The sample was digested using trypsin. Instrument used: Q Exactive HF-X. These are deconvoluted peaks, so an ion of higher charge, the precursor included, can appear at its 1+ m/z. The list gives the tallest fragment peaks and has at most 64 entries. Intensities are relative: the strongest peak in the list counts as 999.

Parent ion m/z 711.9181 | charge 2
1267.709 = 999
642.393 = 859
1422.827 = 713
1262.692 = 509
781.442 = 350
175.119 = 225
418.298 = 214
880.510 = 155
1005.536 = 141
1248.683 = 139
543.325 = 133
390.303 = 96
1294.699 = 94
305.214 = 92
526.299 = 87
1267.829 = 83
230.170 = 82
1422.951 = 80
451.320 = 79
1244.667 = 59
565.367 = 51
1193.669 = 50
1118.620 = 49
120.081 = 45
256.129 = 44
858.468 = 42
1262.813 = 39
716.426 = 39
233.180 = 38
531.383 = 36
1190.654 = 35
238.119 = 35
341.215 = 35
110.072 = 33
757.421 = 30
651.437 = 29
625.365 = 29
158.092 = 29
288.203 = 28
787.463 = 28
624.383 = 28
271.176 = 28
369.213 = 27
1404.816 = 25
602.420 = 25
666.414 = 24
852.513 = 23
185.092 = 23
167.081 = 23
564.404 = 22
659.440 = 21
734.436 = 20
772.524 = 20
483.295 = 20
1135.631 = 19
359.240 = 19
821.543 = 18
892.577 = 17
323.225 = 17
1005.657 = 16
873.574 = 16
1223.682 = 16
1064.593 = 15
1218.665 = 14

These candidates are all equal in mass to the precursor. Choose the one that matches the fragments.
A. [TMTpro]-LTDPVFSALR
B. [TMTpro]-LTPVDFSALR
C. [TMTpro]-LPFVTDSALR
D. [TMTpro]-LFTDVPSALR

D: [TMTpro]-LFTDVPSALR.

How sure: 99%
Peak assignments:
  175.119 y1
  288.203 y2
  359.240 y3
  543.325 y5
  642.393 y6
  757.421 y7
  858.468 y8
  1005.536 y9
  418.298 b1
  565.367 b2
  666.414 b3
  781.442 b4
  880.510 b5
  1064.593 b7
  1135.631 b8
  158.092 y1-NH3
  271.176 y2-NH3
  526.299 y5-NH3
  624.383 y6-H2O
  625.365 y6-NH3
  390.303 a1
  852.513 a5
  1422.827 parent
  167.081 internal PS-H2O
  185.092 internal PS
  238.119 internal PSA-H2O
  256.129 internal PSA
  369.213 internal PSAL
  120.081 imm. F
  305.214 whole tag